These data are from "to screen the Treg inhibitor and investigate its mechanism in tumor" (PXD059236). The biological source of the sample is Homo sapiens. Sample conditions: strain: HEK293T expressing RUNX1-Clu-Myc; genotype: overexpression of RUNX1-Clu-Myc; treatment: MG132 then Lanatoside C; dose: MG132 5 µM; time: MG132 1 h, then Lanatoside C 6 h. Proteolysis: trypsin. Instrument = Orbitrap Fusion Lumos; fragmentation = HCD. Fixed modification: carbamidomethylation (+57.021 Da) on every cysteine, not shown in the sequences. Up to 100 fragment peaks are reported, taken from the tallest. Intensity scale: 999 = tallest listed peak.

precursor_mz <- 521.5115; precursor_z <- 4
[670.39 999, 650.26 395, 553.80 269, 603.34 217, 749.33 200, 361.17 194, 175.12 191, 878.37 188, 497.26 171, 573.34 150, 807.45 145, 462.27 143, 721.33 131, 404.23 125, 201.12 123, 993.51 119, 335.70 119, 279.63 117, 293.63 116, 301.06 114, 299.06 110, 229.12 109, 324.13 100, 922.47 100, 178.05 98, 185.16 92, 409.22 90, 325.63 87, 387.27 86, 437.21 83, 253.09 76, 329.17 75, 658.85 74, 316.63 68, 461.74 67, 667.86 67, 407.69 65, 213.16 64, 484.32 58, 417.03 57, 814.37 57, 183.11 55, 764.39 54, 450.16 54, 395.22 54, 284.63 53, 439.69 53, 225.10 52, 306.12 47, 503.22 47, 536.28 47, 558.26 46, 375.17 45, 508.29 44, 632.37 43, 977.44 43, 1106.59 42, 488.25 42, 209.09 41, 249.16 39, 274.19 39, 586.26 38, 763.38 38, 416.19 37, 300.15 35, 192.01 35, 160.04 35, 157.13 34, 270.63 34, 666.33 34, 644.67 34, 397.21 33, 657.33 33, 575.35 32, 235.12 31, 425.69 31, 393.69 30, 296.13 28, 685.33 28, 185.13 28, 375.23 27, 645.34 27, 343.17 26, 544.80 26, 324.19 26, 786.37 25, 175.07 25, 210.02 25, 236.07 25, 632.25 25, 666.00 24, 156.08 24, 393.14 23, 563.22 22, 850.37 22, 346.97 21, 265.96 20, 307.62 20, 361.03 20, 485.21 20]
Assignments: 175.12 is y1, 274.19 is y2, 387.27 is y3, 573.34 is y5, 670.39 is y6, 335.70 is y6++, 807.45 is y7, 404.23 is y7++, 922.47 is y8, 461.74 is y8++, 993.51 is y9, 497.26 is y9++, 1106.59 is y10, 553.80 is y10++, 603.34 is y11++, 667.86 is y12++, 666.00 is y18+++, 416.19 is b4, 503.22 is b5, 650.26 is b6, 325.63 is b6++, 749.33 is b7, 375.17 is b7++, 878.37 is b8, 439.69 is b8++, 977.44 is b9, 395.22 is y7-H2O++, 488.25 is y9-H2O++, 544.80 is y10-H2O++, 658.85 is y12-H2O++, 485.21 is b5-H2O, 586.26 is b6-CH4SO, 632.25 is b6-H2O, 316.63 is b6-H2O++, 685.33 is b7-CH4SO, 814.37 is b8-CH4SO, 721.33 is a7, 850.37 is a8, 157.13 is internal LA-CO, 185.13 is internal LA, 185.16 is internal VL-CO, 201.12 is internal VE-CO, 213.16 is internal VL, 225.10 is internal DH-CO, 229.12 is internal VE, 235.12 is internal HP, 253.09 is internal DH, 300.15 is internal LAD, 324.13 is internal ADH, 397.21 is internal PGEL, 437.21 is internal LADH, 666.33 is y18+++ iso1
First choice: SGDRSM[+15.9949]VEVLADHPGELVR
P(correct): 99%
Modifications: oxidation on M6; Precursor mass error: +0.2 ppm; Intensity explained: 69%; Cleavages seen: 15 of 18; Precursor neutral mass: 2082.017 Da; Residues whose order the peaks leave open: G2-R4, G15-E16